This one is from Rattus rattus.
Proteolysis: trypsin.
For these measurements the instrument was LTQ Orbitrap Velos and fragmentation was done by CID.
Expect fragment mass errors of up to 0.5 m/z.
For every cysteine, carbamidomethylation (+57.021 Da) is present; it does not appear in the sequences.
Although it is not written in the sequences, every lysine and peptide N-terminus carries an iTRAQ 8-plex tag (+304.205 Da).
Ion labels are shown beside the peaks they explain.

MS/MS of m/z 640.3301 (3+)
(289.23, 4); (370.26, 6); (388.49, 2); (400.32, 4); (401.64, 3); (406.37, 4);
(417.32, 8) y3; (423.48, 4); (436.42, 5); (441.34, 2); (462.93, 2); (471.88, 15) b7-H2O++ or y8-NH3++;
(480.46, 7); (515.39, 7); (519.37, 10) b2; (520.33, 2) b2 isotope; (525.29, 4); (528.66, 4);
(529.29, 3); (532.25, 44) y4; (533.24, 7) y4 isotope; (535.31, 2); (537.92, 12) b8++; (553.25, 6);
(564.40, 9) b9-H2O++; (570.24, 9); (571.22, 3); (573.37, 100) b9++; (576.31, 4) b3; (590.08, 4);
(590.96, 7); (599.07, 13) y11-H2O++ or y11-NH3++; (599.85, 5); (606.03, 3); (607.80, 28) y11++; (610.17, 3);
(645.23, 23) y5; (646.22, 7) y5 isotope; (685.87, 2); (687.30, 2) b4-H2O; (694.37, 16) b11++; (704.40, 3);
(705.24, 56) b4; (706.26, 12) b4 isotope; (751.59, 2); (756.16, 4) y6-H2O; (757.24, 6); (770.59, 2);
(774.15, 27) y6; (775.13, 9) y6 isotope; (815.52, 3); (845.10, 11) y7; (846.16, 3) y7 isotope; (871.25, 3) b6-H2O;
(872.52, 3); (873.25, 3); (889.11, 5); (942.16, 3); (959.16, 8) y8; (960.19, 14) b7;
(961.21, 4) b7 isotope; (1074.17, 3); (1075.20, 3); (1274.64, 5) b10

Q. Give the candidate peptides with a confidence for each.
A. TLGEPSANAEIDQNR
Estimated confidence: almost certain, 99%

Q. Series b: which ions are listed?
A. b2, b3, b4, b7, b8, b9, b10 and b11.